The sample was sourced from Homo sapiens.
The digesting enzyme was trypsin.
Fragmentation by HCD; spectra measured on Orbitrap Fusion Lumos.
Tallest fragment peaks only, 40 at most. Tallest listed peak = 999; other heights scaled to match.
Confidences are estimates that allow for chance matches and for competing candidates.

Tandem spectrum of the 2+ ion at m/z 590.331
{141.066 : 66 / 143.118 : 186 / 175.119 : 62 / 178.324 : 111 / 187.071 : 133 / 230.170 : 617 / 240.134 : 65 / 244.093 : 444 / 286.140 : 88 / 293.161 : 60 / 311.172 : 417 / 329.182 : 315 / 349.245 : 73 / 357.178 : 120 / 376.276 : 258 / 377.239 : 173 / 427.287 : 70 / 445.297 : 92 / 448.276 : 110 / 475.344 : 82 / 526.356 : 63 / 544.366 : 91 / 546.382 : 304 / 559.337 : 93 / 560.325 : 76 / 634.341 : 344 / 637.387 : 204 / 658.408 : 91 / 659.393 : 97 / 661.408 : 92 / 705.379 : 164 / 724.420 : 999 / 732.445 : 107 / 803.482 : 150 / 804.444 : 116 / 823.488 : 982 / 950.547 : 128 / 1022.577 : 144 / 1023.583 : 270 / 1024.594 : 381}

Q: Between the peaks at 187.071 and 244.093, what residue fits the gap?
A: Observed 57.022, residue mass 57.021, matched to glycine (G).

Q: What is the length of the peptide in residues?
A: Number of residues: 9.

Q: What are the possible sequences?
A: ADGIVSK[TMT6plex]NF
Assignment confidence: 0.99

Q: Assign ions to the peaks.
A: 637.387 (y3), 724.420 (y4), 823.488 (y5), 187.071 (b2), 244.093 (b3), 357.178 (b4), 329.182 (a4), 286.140 (int DGI), 526.356 (int VSK[TMT6plex]-H2O), 544.366 (int VSK[TMT6plex]), 559.337 (int SK[TMT6plex]N), 658.408 (int VSK[TMT6plex]N), 230.170 (cleaved tag)